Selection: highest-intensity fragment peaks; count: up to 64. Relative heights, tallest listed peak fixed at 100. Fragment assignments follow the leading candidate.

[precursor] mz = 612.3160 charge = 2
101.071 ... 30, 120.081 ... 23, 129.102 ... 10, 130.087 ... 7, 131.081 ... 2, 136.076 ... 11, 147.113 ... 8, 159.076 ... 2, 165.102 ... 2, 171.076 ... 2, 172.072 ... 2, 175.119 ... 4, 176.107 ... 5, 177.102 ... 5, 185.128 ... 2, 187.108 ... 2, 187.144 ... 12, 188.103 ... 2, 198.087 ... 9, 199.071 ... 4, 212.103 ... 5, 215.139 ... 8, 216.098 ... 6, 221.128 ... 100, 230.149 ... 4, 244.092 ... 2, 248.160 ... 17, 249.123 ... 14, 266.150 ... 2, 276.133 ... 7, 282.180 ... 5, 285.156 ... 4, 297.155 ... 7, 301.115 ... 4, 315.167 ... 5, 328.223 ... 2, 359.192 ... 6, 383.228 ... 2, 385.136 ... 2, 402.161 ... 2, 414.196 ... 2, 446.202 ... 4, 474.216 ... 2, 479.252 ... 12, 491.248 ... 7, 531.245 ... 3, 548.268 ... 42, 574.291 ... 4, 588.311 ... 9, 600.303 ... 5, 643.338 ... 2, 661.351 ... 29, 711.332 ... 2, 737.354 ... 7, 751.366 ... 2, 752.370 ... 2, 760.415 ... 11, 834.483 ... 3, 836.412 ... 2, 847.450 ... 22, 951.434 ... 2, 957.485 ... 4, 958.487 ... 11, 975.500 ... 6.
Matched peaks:
  101.071 immonium Q
  120.081 immonium F
  129.102 y1-H2O
  130.087 y1-NH3
  147.113 y1
  172.072 internal GN
  187.108 internal SV
  188.103 internal QS-CO
  198.087 internal QS-H2O
  216.098 internal QS
  221.128 a2
  230.149 y2-H2O
  244.092 internal NE
  248.160 y2
  249.123 b2
  276.133 internal FQ
  285.156 internal IGN
  297.155 internal QSV-H2O
  301.115 internal GNE
  315.167 internal QSV
  359.192 y3-H2O
  402.161 internal GNET
  414.196 internal IGNE
  446.202 b4-H2O
  474.216 y4-NH3
  479.252 y9-H2O++
  491.248 y4
  531.245 y5-NH3
  548.268 y5
  643.338 y6-H2O
  661.351 y6
  760.415 y7
  847.450 y8
  957.485 y9-H2O
  958.487 y9-NH3
  975.500 y9
Candidate sequences: {"TFQSVIGNETK": 0.99}
Elemental formula: C53H86N14O19 | Calculated monoisotopic mass: 1222.6194 Da | Share of listed intensity explained: 79% | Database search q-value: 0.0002 | Organism: Neurospora crassa | Order not shown by the fragments: T1-F2, N8-E9

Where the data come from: The sample was prepared from Neurospora crassa. Conditions of this sample: strain: FGSC 2489; genotype: wild type; medium: Vogel's salts, pre-grown on 2% sucrose; treatment: glucomannodextrins; dose: 2 mM; time: 2 minute. The enzyme used for digestion was trypsin. These spectra were measured on Q Exactive.